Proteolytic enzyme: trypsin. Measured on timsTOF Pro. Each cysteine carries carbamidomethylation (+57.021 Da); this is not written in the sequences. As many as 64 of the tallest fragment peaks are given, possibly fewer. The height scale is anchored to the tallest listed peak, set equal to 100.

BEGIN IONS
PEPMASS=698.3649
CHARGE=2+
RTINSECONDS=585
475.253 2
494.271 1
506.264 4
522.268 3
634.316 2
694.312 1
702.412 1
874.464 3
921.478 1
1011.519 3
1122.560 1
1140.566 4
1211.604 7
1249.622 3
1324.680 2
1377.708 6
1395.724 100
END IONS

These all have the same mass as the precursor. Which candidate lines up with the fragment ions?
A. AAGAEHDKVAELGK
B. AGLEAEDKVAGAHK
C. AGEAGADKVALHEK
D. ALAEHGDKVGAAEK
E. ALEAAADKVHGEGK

The answer is ALAEHGDKVGAAEK, option D. b and y ions matched in the spectrum: 2 for A, 2 for B, 2 for C, 12 for D and 5 for E.

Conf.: 0.99
Annotated peaks: 1395.724: parent+; 1211.604: y12+; 1140.566: y11+; 506.264: y10++; 1249.622: b13+; 522.268: b5+; 874.464: y9+; 1011.519: y10+; 1324.680: y13+; 475.253: y5+; 1122.560: y11-H2O+; 494.271: a5+; 702.412: y7+; 694.312: b7+; 921.478: b9+